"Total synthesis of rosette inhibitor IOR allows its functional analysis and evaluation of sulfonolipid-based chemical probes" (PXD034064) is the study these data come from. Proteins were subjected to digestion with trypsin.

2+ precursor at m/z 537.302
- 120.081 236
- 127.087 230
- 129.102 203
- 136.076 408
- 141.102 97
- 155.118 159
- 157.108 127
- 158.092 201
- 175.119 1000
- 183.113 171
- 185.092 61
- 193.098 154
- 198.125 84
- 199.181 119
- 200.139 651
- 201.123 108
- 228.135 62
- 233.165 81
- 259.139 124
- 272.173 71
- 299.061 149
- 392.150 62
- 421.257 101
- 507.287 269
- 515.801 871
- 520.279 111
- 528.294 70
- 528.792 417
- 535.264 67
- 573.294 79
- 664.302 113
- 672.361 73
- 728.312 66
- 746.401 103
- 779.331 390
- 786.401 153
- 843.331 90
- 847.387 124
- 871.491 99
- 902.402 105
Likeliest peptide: RK[Carbamyl]NMVNIR
Reliability: 90%
Monoisotopic mass: 1072.5924 Da; Matched intensity: 28%; Protein: Eukaryotic translation initiation factor 3 subunit L (PTSG_10220, F2UQN3); Position in protein: 421-428; Neutral mass: 1072.589 Da
Peaks accounted for: y1-H2O 157.11; y1-NH3 158.09; y1 175.12; precursor-H2O++ 528.29; precursor-NH3++ 528.79; b4 573.29; b5 672.36; y6 746.40; b6 786.40